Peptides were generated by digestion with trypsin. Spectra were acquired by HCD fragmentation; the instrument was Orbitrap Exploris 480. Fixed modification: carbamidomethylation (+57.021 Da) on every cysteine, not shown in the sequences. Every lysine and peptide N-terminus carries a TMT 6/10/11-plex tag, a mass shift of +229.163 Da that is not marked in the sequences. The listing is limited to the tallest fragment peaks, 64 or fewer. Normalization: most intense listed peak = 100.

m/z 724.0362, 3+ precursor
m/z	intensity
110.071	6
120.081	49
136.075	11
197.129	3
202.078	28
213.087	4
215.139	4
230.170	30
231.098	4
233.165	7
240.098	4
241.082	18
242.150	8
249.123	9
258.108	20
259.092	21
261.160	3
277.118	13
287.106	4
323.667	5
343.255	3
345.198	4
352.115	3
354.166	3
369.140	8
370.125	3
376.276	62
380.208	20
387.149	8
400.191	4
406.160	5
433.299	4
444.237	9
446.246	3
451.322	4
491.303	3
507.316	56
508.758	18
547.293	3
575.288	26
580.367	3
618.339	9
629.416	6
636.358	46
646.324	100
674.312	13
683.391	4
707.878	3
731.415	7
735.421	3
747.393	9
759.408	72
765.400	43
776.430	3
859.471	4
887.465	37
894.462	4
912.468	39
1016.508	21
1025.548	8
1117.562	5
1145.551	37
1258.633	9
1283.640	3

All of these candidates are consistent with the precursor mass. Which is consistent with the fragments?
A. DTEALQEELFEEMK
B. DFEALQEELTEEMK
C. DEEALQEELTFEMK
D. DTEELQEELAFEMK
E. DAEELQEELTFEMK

The answer is A. Compare the matched b and y ions: 16 for A, 5 for B, 5 for C, 6 for D and 5 for E.

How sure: high
Peak identities:
immonium F: 120.081
int. TE-H2O: 213.087
cleaved tag: 230.170
int. TE: 231.098
int. LF-CO: 233.165
int. QE-H2O: 240.098
int. EE-H2O: 241.082
int. LQ: 242.150
int. FE-CO: 249.123
int. QE: 258.108
int. EE: 259.092
int. LF: 261.160
int. FE: 277.118
b1: 345.198
int. QEE-H2O: 369.140
y1: 376.276
int. QEE: 387.149
int. FEE: 406.160
b2: 446.246
y2: 507.316
a3: 547.293
b3: 575.288
y3: 636.358
b4: 646.324
a5: 731.415
y4-H2O: 747.393
b5: 759.408
y4: 765.400
a6: 859.471
b6: 887.465
y5-H2O: 894.462
y5: 912.468
b7: 1016.508
y6: 1025.548
a8: 1117.562
b8: 1145.551
b9: 1258.633
y8: 1283.640